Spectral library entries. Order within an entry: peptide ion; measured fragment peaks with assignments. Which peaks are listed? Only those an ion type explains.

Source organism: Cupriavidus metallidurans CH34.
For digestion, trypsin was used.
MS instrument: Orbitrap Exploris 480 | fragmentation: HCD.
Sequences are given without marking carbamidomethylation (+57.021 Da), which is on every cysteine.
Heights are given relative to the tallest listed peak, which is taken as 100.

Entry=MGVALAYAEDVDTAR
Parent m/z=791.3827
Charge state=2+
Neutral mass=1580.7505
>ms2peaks
175.119: 73 y1+
185.129: 34 int. AL
189.069: 49 b2+
228.133: 36 int. GVA
288.138: 56 b3+
341.216: 22 int. GVAL
347.204: 41 y3+
359.174: 29 b4+
561.301: 52 y5+
805.373: 29 y7+
876.406: 44 y8+
1110.505: 100 y10+
1223.592: 47 y11+
1294.638: 34 y12+
$$$$
P(correct): 0.99

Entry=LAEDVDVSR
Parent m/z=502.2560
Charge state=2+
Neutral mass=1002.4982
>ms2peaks
112.087: 8 imm. R-NH3
157.109: 6 y1-H2O+
157.133: 100 a2+
158.093: 14 y1-NH3+
173.093: 8 int. AE-CO
175.119: 90 y1+
185.129: 59 b2+
187.108: 8 int. VS
201.087: 11 int. AE
215.104: 6 int. DV
245.076: 8 int. ED
245.124: 7 y2-NH3+
262.152: 13 y2+
316.114: 9 int. AED
330.129: 9 int. DVD
476.245: 42 y4+
493.740: 32 precursor-NH3++
575.313: 48 y5+
690.340: 62 y6+
801.375: 21 y7-H2O+
819.384: 100 y7+
890.420: 86 y8+
$$$$
P(correct): 0.99

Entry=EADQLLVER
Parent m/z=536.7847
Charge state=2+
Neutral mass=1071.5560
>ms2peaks
158.092: 11 y1-NH3+
173.092: 43 a2+
175.119: 74 y1+
183.076: 32 b2-H2O+
201.087: 9 b2+
244.092: 34 int. DQ
287.136: 10 y2-NH3+
298.102: 30 b3-H2O+
304.162: 35 y2+
315.129: 29 int. ADQ
357.178: 7 int. DQL
370.226: 7 y6-H2O++
386.203: 6 y3-NH3+
403.230: 60 y3+
426.161: 24 b4-H2O+
516.313: 100 y4+
539.246: 10 b5-H2O+
629.398: 67 y5+
740.430: 22 y6-NH3+
757.457: 25 y6+
872.482: 35 y7+
943.519: 8 y8+
$$$$
P(correct): 0.99

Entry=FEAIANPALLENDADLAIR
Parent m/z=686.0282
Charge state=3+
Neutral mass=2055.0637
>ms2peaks
157.133: 28 int. AI-CO
169.097: 32 int. PA
175.118: 82 y1+
185.128: 27 int. AI
186.089: 20 int. AN
199.181: 19 int. LL-CO
201.122: 72 int. DL-CO
215.139: 97 int. LE-CO
227.174: 15 int. LL
229.119: 35 int. DL
243.133: 85 int. LE
244.093: 17 int. EN
249.124: 59 a2+
277.119: 67 b2+
282.181: 36 int. PAL
288.206: 23 y2+
348.154: 48 b3+
359.241: 33 y3+
472.323: 82 y4+
532.285: 17 b5+
587.349: 33 y5+
629.304: 35 b6-NH3+
646.319: 79 b6+
658.392: 67 y6+
725.368: 35 b7-H2O+
726.359: 19 b7-NH3+
743.386: 21 b7+
773.415: 39 y7+
814.416: 29 b8+
870.431: 28 y8-NH3+
887.458: 94 y8+
927.492: 15 b9+
998.482: 18 y9-H2O+
999.484: 36 y9-NH3+
1016.504: 100 y9+
1129.588: 64 y10+
1225.655: 15 y11-NH3+
1242.674: 48 y11+
$$$$
P(correct): 0.99

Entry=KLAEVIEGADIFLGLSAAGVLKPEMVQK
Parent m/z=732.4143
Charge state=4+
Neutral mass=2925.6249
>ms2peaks
201.123: 13 int. LS
228.134: 8 int. VQ
229.117: 7 int. EV
233.164: 21 int. IF-CO
242.185: 8 b2+
243.134: 6 int. IE
244.093: 8 int. GAD
257.161: 11 y2-H2O+
258.144: 25 y2-NH3+
261.159: 11 int. IF
275.171: 15 y2+
287.135: 6 int. SAAG
300.154: 7 int. AEV
318.181: 10 int. FLG
358.142: 6 int. PEM
373.135: 10 int. EGAD
374.240: 7 y3+
413.239: 6 int. LAEV
442.266: 8 b4+
505.281: 7 y4+
513.777: 8 b10++
541.334: 20 b5+
556.313: 9 y10-NH3++
564.825: 7 y10++
600.344: 9 y11++
635.860: 9 y12++
654.419: 23 b6+
670.380: 5 y13-H2O++
679.380: 29 y13++
713.365: 5 y6-H2O+
714.349: 6 y6-NH3+
735.921: 12 y14++
764.433: 70 y15++
783.462: 15 b7+
812.492: 6 a8+
820.973: 26 y16++
840.482: 12 b8+
894.506: 14 y17++
911.518: 12 b9+
972.555: 27 y8+
1026.545: 100 b10+
1071.626: 8 y9+
1111.629: 6 a11+
1128.641: 30 y10+
1139.629: 47 b11+
1199.681: 17 y11+
1253.693: 7 y12-NH3+
1270.719: 9 y12+
1286.695: 21 b12+
1357.753: 10 y13+
$$$$
P(correct): 0.99

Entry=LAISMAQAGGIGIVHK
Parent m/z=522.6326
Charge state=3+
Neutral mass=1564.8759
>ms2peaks
157.133: 100 a2+
171.113: 12 int. GI
173.128: 23 int. IS-CO
185.128: 78 b2+
191.084: 27 int. SM-CO
200.103: 27 int. AQ
201.123: 22 int. IS
219.079: 26 int. SM
237.135: 14 int. VH
266.161: 21 y2-H2O+
272.162: 12 int. AIS
284.171: 64 y2+
290.115: 17 int. SMA
331.142: 8 int. MAQ
383.240: 20 y3+
403.200: 13 int. AISM
418.177: 12 int. SMAQ
481.773: 9 y10-NH3++
525.810: 9 y11++
553.346: 38 y5+
666.431: 11 y6+
723.448: 20 y7+
780.476: 59 y8+
851.509: 56 y9+
962.540: 22 y10-NH3+
979.561: 18 y10+
1050.600: 20 y11+
$$$$
P(correct): 0.99